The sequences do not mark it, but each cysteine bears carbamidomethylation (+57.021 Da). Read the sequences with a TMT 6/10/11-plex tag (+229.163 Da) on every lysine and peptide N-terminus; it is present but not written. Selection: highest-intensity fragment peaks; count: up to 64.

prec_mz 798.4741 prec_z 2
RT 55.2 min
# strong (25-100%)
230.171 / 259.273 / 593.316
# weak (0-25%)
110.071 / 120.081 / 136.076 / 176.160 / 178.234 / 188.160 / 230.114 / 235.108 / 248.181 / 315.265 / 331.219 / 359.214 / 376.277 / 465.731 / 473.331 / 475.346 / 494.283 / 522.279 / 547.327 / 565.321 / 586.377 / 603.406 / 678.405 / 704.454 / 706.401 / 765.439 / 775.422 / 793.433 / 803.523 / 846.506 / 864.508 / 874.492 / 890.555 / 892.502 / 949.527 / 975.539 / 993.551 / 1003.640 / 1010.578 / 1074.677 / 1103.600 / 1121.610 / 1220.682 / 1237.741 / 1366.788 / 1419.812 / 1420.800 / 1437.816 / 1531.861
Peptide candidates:
#1 EYAISVTQVK, firm, 99%
Intensity explained: 63%; Taxon: Bacillus subtilis; Observed mass: 1594.934 Da; Residues the ladder does not order: none
Identified fragments: tag ion 230.171, b3 593.316, y1 376.277, b1 359.214, b5 793.433, b2 522.279, b4 706.401, y6 890.555, y4 704.454, y2 475.346, a1 331.219, b6-H2O 874.492, b5-H2O 775.422, a3 565.321, b7 993.551, b8 1121.610, b6 892.502, y3 603.406, y7 1003.640, a2 494.283, y8 1074.677, y5 803.523, y9 1237.741, immonium Y 136.076, a4 678.405, b8-H2O 1103.600, b9 1220.682, b7-H2O 975.539, y3-NH3 586.377, a6 864.508, internal TQ 230.114, internal YA 235.108, a5 765.439

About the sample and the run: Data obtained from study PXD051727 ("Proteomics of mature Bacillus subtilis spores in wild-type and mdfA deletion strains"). The sample analysed here came from Bacillus subtilis PY79. The sample: strain: PY79; material: mature spores; extract: high pH reversed-phase peptide fraction; fraction: 4. Digestion was done with trypsin. The mass spectrometer used for acquisition was Orbitrap Fusion.